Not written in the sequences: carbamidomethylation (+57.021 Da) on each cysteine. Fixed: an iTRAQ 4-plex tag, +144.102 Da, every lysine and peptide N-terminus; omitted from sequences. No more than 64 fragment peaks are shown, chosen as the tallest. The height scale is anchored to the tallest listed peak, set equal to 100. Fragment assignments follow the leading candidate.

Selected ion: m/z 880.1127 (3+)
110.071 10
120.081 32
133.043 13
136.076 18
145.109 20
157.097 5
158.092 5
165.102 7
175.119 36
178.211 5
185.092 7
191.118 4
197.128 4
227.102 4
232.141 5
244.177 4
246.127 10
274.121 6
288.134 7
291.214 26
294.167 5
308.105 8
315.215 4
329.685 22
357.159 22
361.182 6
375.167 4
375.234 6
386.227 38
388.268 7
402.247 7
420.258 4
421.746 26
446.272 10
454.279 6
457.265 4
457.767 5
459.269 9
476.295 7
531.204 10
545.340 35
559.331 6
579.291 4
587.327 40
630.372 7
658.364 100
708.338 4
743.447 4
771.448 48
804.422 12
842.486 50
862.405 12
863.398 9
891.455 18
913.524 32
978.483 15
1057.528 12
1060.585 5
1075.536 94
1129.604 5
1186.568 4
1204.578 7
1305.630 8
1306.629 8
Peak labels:
immonium F	120.081
immonium C(cam)	133.043
cleaved tag	145.109
internal PS-CO	157.097
y1-NH3	158.092
y1	175.119
internal PS	185.092
internal EP	227.102
b1	244.177
internal CL-CO	246.127
internal CL	274.121
internal FC	308.105
b2	315.215
internal CLT-H2O	357.159
internal CLT	375.167
y3	375.234
b3	402.247
y4	446.272
b4	459.269
internal PSSGSD	531.204
y5	545.340
a5	559.331
b5	587.327
a6	630.372
b6	658.364
b7	771.448
y8	804.422
b8	842.486
y9	891.455
b9	913.524
y10	978.483
y11-H2O	1057.528
b10	1060.585
y11	1075.536
y12-H2O	1186.568
y12	1204.578
y13	1305.630
y13 M+1	1306.629
Proposed peptide: VASGQALAAFCLTEPSSGSDVASIR, 0.99
Chemical formula: C109[13C]3H184N31[15N]O39S
Calculated monoisotopic mass: 2637.3190 Da
Share of listed intensity explained: 74%
Cleavages seen: 20 of 24
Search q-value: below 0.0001
Order not fixed by the main ion series: C11-L12, G18-D20, S23-I24

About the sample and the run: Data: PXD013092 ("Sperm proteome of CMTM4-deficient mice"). Sampled organism(s): Mus musculus. Conditions of this sample: material: sperm; itraq mix: Cmtm4 knockout and wild type. The protease here was trypsin. Tandem mass spectra were obtained on Q Exactive.